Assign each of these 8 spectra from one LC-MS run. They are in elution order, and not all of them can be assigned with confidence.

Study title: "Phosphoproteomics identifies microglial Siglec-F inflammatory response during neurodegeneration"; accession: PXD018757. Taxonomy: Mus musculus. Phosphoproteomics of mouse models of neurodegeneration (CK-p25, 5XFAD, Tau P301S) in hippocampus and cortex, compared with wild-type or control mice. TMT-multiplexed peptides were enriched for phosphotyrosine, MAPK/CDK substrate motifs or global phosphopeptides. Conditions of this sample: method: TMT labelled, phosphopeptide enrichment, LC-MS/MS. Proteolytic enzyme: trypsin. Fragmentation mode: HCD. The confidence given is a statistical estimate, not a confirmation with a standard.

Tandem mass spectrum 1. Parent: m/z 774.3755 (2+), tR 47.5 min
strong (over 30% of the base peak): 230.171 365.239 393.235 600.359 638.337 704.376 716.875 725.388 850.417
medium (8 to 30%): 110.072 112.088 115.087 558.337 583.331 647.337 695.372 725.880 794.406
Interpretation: [+229.1629]-YTGSPDSLRS[+79.9663]R
Posterior probability: 0.55
Other contenders: [+229.1629]-YTGSPDS[+79.9663]LRSR - 0.35
Identified fragments for the first candidate:
  112.088 immonium R-NH3
  230.171 cleaved tag
  365.239 a1+
  393.235 b1+
  600.359 y5-H3PO4+
  638.337 b4+
  725.388 parent-H3PO4++
  850.417 b6+

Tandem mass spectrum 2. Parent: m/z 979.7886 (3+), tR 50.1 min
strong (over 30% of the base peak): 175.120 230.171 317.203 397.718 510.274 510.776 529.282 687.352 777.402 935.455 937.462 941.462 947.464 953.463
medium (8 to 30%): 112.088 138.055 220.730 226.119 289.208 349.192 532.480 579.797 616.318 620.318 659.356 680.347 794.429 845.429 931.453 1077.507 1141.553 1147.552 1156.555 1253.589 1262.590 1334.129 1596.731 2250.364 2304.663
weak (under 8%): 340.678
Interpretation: [+229.1629]-SPDSAPSSSSASSSLSSS[+79.9663]PQPPPRGDR
Posterior probability: 0.40
Other contenders: [+229.1629]-SPDSAPSSSS[+79.9663]ASSSLSSSPQPPPRGDR - 0.10; [+229.1629]-SPDSAPSSS[+79.9663]SASSSLSSSPQPPPRGDR - 0.05; [+229.1629]-SPDSAPSSSSASSSLSS[+79.9663]SPQPPPRGDR - 0.05
Identified fragments for the first candidate:
  112.088 immonium R-NH3
  175.120 y1+
  226.119 internal PQ
  230.171 cleaved tag
  289.208 a1+
  317.203 b1+
  340.678 y6-NH3++
  349.192 y6++
  397.718 y7++
  510.274 y9++
  510.776 y9++ iso1
  529.282 b3+
  616.318 b4+
  620.318 internal PPPRGD
  659.356 a5+
  680.347 y6-NH3+
  687.352 b5+
  777.402 y7-NH3+
  794.429 y7+
  941.462 y19-H3PO4++

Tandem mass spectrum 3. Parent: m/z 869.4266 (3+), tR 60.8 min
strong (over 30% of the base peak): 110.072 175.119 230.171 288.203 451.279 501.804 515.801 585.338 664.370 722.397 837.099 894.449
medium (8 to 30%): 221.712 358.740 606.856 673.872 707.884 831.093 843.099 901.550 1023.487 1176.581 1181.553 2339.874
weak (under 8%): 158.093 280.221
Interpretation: [+229.1629]-K[+229.1629]EANELS[+79.9663]DSAGEDHPAELR
Posterior probability: 0.99
Identified fragments:
  110.072 immonium H
  158.093 y1-NH3+
  175.119 y1+
  230.171 cleaved tag
  288.203 y2+
  358.740 b2++
  451.279 b4++
  515.801 b5++
  585.338 y5+
  606.856 b7-H3PO4++
  664.370 b8-H3PO4++
  707.884 b9-H3PO4++
  722.397 y6+
  901.550 b4+
  1023.487 y9+
  1181.553 y11+

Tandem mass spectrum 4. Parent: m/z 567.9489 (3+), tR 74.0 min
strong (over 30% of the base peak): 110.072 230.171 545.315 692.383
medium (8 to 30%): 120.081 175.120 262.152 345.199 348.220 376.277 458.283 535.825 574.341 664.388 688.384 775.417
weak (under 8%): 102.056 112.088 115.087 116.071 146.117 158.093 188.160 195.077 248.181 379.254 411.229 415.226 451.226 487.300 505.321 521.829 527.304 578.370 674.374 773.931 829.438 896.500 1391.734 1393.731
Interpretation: [+229.1629]-DLSFHSNS[+79.9663]EK[+229.1629]
Posterior probability: 0.95
Identified fragments:
  102.056 immonium E
  110.072 immonium H
  120.081 immonium F
  230.171 cleaved tag
  345.199 b1+
  376.277 y1+
  415.226 b5++
  458.283 b2+
  505.321 y2+
  527.304 b3-H2O+
  545.315 b3+
  574.341 y3-H3PO4+
  664.388 a4+
  674.374 b4-H2O+
  688.384 y4-H3PO4+
  692.383 b4+
  775.417 y5-H3PO4+
  829.438 b5+

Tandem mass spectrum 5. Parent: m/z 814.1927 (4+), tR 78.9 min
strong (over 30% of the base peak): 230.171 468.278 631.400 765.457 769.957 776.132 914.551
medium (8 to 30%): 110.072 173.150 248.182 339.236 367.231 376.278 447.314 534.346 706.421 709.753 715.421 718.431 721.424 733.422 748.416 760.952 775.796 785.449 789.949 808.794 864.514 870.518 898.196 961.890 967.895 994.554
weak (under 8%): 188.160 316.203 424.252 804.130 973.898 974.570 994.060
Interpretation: [+229.1629]-HTPVS[+79.9663]PSSK[+229.1629]NEK[+229.1629]LS[+79.9663]PVSPSAK[+229.1629]
Posterior probability: 0.60
Other contenders: [+229.1629]-HTPVS[+79.9663]PS[+79.9663]SK[+229.1629]NEK[+229.1629]LSPVSPSAK[+229.1629] - 0.10; [+229.1629]-HTPVS[+79.9663]PSS[+79.9663]K[+229.1629]NEK[+229.1629]LSPVSPSAK[+229.1629] - 0.10; [+229.1629]-HTPVSPS[+79.9663]SK[+229.1629]NEK[+229.1629]LS[+79.9663]PVSPSAK[+229.1629] - 0.05
Identified fragments for the first candidate:
  110.072 immonium H
  230.171 cleaved tag
  316.203 y4++
  339.236 a1+
  367.231 b1+
  376.278 y1+
  447.314 y2+
  468.278 b2+
  534.346 y3+
  631.400 y4+
  718.431 y5+
  733.422 b5-H3PO4+
  914.551 y7+

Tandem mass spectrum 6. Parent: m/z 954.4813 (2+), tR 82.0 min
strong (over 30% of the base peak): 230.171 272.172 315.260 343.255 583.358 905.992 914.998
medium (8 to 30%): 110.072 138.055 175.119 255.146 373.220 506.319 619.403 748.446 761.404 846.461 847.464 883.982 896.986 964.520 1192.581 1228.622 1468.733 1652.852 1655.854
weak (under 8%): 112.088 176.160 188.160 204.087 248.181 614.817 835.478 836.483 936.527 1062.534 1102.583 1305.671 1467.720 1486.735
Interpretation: [+229.1629]-IYLESEHGS[+79.9663]PLTPR
Posterior probability: 0.99
Identified fragments:
  110.072 immonium H
  112.088 immonium R-NH3
  175.119 y1+
  230.171 cleaved tag
  255.146 y2-NH3+
  272.172 y2+
  315.260 a1+
  343.255 b1+
  373.220 y3+
  506.319 b2+
  583.358 y5+
  619.403 b3+
  748.446 b4+
  835.478 b5+
  846.461 y8-H3PO4+
  847.464 y8-H3PO4+ iso1
  936.527 a6+
  964.520 b6+
  1062.534 y10-H3PO4+
  1467.720 y13-H3PO4+

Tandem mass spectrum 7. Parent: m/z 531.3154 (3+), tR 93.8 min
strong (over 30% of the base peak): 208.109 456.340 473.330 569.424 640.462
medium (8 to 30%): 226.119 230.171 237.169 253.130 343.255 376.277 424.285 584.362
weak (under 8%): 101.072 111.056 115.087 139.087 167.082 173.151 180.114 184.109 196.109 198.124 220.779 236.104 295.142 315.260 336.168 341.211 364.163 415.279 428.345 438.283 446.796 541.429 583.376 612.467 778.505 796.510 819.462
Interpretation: [+229.1629]-LILASS[+79.9663]PQPK[+229.1629]
Posterior probability: 0.90
Other contenders: [+229.1629]-LILAS[+79.9663]SPQPK[+229.1629] - 0.10
Identified fragments for the first candidate:
  101.072 immonium Q
  198.124 internal PQ-CO
  226.119 internal PQ
  230.171 cleaved tag
  237.169 y2++
  315.260 a1+
  341.211 y4-NH3++
  343.255 b1+
  376.277 y1+
  428.345 a2+
  456.340 b2+
  473.330 y2+
  541.429 a3+
  569.424 b3+
  583.376 y3-H2O+
  584.362 y3-NH3+
  612.467 a4+
  640.462 b4+
  796.510 b6-H3PO4+

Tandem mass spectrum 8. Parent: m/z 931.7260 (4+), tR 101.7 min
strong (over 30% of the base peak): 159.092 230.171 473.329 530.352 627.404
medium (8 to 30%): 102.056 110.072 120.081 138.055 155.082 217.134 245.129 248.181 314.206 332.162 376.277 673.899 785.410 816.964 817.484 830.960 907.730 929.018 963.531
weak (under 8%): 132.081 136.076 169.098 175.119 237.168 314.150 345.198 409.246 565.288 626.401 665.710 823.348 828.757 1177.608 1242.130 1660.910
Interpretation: [+229.1629]-NK[+229.1629]DGK[+229.1629]DQGEPVS[+79.9663]PSEDEPFSWPGPK[+229.1629]
Posterior probability: 0.35
Other contenders: [+229.1629]-NK[+229.1629]DGK[+229.1629]DQGEPVSPSEDEPFS[+79.9663]WPGPK[+229.1629] - 0.15; [+229.1629]-NK[+229.1629]DGK[+229.1629]DQGEPVSPS[+79.9663]EDEPFSWPGPK[+229.1629] - 0.05
Identified fragments for the first candidate:
  102.056 immonium E
  120.081 immonium F
  155.082 internal PG
  159.092 immonium W
  217.134 internal PF-CO
  230.171 cleaved tag
  237.168 y2++
  245.129 internal PF
  314.150 internal PFS-H2O
  314.206 y4++
  332.162 internal PFS
  376.277 y1+
  473.329 y2+
  530.352 y3+
  627.404 y4+